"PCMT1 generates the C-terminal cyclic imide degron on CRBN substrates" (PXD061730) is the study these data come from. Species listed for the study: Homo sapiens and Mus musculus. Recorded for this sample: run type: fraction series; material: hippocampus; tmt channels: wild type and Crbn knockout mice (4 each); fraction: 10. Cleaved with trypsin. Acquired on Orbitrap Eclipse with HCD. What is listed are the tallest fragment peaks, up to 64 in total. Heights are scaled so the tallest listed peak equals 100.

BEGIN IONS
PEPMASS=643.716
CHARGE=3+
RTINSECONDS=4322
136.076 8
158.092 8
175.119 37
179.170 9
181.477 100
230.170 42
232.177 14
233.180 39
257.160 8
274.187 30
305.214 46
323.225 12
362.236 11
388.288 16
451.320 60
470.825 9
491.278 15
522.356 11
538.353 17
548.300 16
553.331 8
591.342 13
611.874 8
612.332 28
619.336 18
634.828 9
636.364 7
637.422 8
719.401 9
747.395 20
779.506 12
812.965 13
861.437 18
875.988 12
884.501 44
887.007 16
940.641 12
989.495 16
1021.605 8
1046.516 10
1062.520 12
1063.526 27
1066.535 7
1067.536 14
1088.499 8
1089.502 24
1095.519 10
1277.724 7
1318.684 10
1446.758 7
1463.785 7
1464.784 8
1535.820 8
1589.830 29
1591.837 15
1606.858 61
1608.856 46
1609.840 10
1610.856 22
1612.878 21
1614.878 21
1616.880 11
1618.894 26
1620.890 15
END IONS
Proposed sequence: (+304.21)-GEGAQNQGK(+304.21)K(+304.21)
Estimated confidence: 99%
Modified residues: a TMTpro tag on the N-terminus, a TMTpro tag on K9 and a TMTpro tag on K10
Theoretical neutral mass: 1928.1261 Da
Intensity explained: 22%
Order taken from the database: none
Ions assigned:
| m/z | ion |
|---|---|
| 451.320 | y1+ |
| 305.214 | whole tag |
| 747.395 | b5+ |
| 861.437 | b6+ |
| 619.336 | b4+ |
| 548.300 | b3+ |
| 989.495 | b7+ |
| 491.278 | b2+ |
| 591.342 | a4+ |
| 940.641 | y3+ |
| 362.236 | b1+ |
| 1046.516 | b8+ |
| 470.825 | y3++ |
| 719.401 | a5+ |